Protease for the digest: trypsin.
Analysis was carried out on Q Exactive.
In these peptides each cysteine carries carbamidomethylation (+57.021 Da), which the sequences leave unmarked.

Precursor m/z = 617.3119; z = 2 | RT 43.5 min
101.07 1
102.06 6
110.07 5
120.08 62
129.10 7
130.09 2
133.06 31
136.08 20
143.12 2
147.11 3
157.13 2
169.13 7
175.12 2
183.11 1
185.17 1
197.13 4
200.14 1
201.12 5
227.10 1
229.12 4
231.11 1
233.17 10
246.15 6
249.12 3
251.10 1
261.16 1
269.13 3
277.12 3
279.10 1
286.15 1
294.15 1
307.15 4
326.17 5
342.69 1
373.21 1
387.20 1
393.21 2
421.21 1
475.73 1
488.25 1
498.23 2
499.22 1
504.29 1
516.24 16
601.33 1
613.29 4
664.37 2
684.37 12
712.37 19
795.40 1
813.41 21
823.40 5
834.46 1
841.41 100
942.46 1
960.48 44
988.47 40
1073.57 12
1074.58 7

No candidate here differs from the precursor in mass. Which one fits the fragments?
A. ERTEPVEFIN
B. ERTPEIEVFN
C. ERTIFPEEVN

ERTEPVEFIN, labeled A. The matched b and y ions number 12 for A, 5 for B and 3 for C.

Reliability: confident, 99%
Fragment ions: 102.06: a(1), 120.08: imm F, 133.06: y(1), 169.13: PV-CO internal, 197.13: PV internal, 227.10: EP internal, 229.12: y(2)-NH3, 233.17: FI-CO internal, 246.15: y(2), 249.12: EF-CO internal, 261.16: FI internal, 269.13: b(2)-NH3, 277.12: EF internal, 286.15: b(2), 307.15: b(5)++, 326.17: EPV internal, 387.20: b(3), 393.21: y(3), 421.21: b(7)++, 488.25: a(4), 498.23: b(4)-H2O, 499.22: b(4)-NH3, 516.24: b(4), 613.29: b(5), 684.37: a(6), 712.37: b(6), 813.41: a(7), 823.40: b(7)-H2O, 841.41: b(7), 960.48: a(8), 988.47: b(8)